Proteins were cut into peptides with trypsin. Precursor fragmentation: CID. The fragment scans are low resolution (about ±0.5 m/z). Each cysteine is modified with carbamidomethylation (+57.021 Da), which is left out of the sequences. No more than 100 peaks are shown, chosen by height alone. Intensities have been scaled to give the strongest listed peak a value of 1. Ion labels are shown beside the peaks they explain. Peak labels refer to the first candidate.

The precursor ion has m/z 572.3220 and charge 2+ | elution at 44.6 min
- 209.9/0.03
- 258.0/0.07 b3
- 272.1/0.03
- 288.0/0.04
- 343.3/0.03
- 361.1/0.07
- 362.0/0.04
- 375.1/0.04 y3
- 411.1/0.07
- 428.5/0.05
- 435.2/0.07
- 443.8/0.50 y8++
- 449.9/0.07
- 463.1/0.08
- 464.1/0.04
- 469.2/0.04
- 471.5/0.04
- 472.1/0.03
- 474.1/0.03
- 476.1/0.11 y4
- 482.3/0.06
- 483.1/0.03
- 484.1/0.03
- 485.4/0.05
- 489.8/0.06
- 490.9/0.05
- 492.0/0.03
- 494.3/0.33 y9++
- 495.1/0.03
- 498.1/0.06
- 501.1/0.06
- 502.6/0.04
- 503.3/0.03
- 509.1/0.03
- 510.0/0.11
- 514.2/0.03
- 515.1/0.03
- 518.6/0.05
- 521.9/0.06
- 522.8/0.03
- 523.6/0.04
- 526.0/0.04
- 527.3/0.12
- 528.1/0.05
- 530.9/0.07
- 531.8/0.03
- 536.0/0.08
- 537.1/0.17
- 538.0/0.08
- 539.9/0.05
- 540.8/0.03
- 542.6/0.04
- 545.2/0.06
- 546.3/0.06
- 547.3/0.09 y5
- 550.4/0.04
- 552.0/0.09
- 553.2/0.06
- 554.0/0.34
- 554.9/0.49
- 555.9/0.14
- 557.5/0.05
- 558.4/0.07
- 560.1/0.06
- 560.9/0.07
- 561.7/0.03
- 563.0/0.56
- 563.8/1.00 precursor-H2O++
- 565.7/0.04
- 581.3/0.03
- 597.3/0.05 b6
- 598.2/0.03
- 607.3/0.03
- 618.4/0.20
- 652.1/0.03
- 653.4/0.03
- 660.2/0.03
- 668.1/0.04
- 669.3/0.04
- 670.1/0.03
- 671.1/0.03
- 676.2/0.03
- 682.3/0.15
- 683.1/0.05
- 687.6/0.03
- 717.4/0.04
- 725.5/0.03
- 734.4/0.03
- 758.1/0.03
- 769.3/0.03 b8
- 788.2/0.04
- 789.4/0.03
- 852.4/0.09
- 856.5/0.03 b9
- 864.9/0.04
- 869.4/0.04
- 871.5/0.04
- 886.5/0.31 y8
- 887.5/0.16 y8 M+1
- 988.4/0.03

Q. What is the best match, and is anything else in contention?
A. GVTPELATSLR (confidence 0.98)

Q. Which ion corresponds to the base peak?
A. The peak at m/z 563.8 is precursor-H2O++: the whole peptide after loss of water.